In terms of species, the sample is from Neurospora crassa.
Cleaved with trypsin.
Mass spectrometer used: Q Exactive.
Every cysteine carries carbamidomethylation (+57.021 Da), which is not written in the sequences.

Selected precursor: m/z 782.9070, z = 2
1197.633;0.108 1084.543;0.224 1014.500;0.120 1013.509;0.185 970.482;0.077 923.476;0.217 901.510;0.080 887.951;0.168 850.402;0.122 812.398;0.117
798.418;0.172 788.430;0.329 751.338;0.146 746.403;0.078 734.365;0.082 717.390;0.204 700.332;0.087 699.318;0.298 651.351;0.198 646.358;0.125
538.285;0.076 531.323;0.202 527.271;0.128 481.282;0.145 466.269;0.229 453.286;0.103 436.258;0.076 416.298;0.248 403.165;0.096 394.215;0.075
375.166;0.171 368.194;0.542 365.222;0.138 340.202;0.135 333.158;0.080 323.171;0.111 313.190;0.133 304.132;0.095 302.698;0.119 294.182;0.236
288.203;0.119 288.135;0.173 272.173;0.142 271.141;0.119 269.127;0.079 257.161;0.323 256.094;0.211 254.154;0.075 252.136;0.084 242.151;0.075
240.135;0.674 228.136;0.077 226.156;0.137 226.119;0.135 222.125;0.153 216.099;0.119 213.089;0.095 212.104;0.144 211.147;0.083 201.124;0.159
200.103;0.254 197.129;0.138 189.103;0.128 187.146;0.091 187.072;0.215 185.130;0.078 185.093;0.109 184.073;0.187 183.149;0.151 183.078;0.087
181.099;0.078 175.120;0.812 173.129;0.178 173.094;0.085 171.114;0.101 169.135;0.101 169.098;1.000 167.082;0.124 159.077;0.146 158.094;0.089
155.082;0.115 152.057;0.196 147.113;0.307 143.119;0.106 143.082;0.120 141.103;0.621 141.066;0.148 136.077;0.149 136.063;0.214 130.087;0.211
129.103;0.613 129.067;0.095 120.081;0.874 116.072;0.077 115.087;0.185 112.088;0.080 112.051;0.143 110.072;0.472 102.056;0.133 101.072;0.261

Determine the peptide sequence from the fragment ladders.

Precursor m/z = 782.9070, charge = 2+, neutral mass = 1563.799 Da.

y series from the C-terminal end, starting value H2O + H+ (19.018):
y1 147.113: +128.095 = K
y2 294.182: +147.069 = F
y3 365.222: +71.040 = A
y4 466.269: +101.047 = T
y6 651.351: +185.082 = perhaps A + N, or G + Q (order unknown)
y7 798.418: +147.067 = F
y9 1013.509: +215.091 = perhaps N + T, or Q + S (order unknown)
y10 1084.543: +71.034 = A
y11 1197.633: +113.090 = L/I
Intact peptide (MH+) less the final y ion: 367.17 = an open gap

b series read N-terminus first; origin at a proton (1.007):
b2 169.098: +168.091 = perhaps A + P (order unknown)
b3 240.135: +71.037 = A
b4 368.194: +128.059 = Q
b5 481.282: +113.088 = L/I

Combined: [168.091]AQLA[215.091]F[185.082]TAFK. These steps give only the mass of each gap. Each L may be isoleucine.

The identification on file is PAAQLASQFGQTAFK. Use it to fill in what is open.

168.091: PA, 168.090 by calculation
215.091: SQ, 215.091 by calculation
185.082: GQ, 185.080 by calculation
Calculated mass 1563.805 Da; observed 1563.799 Da.

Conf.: 99%
What each peak is: 147.11 [y1]; 294.18 [y2]; 365.22 [y3]; 466.27 [y4]; 651.35 [y6]; 798.42 [y7]; 1013.51 [y9]; 1084.54 [y10]; 1197.63 [y11]; 169.10 [b2]; 240.14 [b3]; 368.19 [b4]; 481.28 [b5]; 129.10 [y1-H2O]; 130.09 [y1-NH3]; 222.13 [b3-H2O]; 141.10 [a2]; 340.20 [a4]; 453.29 [a5]; 271.14 [int AAQ]; 313.19 [int AQL]; 333.16 [int QFG]; 101.07 [immonium Q]; 120.08 [immonium F]